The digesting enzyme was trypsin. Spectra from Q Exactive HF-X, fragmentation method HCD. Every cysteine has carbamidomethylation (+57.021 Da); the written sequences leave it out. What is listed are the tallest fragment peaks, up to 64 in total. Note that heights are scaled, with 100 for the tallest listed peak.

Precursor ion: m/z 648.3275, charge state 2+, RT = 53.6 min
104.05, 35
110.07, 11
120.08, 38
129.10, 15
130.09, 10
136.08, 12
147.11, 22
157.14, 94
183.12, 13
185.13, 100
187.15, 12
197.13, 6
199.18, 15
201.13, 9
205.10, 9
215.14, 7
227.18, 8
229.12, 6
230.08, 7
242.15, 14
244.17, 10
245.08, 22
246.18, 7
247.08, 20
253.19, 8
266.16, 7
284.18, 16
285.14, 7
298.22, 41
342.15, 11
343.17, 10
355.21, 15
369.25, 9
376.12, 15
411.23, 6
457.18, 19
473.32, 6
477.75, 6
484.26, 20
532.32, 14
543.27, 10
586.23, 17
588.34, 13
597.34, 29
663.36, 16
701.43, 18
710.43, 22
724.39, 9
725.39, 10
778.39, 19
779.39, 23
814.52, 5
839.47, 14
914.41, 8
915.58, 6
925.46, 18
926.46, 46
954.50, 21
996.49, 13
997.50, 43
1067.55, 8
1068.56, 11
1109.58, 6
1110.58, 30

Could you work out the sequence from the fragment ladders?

Precursor m/z 648.3275, charge 2+, neutral mass 1294.640 Da.

From a start of water plus a proton (19.018), the y ions read from the C-terminal end:
y1 147.11: +128.09 = K
y2 284.18: +137.07 = H
y3 355.21: +71.03 = A
y4 484.26: +129.05 = E
y5 597.34: +113.08 = L/I
y6 710.43: +113.09 = L/I
y7 839.47: +129.04 = E
y8 954.50: +115.03 = D
Beyond the last y ion, up to the whole peptide (MH+): 341.15 = a stretch of undetermined residues

We read the b series from the N-terminus, starting from a proton (1.007):
b(n) 342.15: +341.14 = a stretch of undetermined residues
b(n) 457.18: +115.03 = D
b(n) 586.23: +129.05 = E

So far the sequence reads {341.14}DELLEAHK, with masses in place of the unread parts. L is written for L/I.

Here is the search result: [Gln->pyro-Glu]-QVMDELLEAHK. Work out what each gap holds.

341.14 Da is [Gln->pyro-Glu]-QVM, whose residues add up to 341.141.
The peptide's calculated mass is 1294.623 Da.

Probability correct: 99%
Peak annotations:
| m/z | ion |
|---|---|
| 104.05 | M immonium |
| 110.07 | H immonium |
| 129.10 | y1-18 |
| 130.09 | y1-17 |
| 147.11 | y1 |
| 183.12 | a2 |
| 266.16 | y2-18 |
| 284.18 | y2 |
| 342.15 | b3 |
| 355.21 | y3 |
| 376.12 | int(MDE) |
| 411.23 | y7-18^2+ |
| 457.18 | b4 |
| 477.75 | y8^2+ |
| 484.26 | y4 |
| 543.27 | y9^2+ |
| 586.23 | b5 |
| 597.34 | y5 |
| 710.43 | y6 |
| 839.47 | y7 |
| 954.50 | y8 |